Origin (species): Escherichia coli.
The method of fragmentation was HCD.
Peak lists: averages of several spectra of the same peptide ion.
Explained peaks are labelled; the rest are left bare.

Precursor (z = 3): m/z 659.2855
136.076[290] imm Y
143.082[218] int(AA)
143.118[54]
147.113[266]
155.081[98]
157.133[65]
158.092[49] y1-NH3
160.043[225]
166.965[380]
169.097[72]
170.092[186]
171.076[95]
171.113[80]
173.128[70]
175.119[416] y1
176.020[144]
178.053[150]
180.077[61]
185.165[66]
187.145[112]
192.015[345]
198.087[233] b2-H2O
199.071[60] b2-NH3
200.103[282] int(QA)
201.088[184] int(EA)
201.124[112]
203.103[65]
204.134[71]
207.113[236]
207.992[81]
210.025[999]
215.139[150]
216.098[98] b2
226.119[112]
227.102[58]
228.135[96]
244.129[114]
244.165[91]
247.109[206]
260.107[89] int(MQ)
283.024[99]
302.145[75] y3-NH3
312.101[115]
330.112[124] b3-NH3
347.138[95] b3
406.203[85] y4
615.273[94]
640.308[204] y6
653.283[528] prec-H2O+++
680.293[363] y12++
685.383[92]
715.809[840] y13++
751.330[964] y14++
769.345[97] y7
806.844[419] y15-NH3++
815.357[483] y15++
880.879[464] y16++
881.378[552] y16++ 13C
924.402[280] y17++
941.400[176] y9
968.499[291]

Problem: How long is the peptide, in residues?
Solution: The peptide has 18 residues.

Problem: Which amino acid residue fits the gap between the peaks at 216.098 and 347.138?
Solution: Subtraction gives 131.040, which matches the residue mass of methionine (M) (131.040).

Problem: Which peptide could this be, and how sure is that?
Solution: QSMQAAMMRGDEAYSGSR [very high, 99%]

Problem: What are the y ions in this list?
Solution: y1, y4, y6, y7, y9, y12, y13, y14, y15, y16 and y17.

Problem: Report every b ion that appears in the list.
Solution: b2 and b3.